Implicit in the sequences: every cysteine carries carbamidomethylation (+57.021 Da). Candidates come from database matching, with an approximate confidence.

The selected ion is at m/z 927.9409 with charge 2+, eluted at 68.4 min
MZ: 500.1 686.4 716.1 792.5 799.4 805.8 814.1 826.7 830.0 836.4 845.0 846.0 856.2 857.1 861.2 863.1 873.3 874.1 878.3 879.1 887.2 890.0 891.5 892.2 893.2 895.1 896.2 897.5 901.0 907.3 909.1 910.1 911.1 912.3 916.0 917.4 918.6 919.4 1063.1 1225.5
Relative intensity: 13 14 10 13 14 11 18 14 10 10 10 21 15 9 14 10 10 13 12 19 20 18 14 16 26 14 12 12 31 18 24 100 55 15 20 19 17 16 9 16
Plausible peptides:
1) SVVEDSFEYLDAPVER - 0.70
Observed mass: 1853.867 Da
Matched peaks: b8+ at 893.2; y6+ at 686.4; y7+ at 799.4; y4+ at 500.1

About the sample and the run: Proteins were subjected to digestion with trypsin. MS/MS fragmentation: CID. Fragment m/z values are accurate only to about 0.5.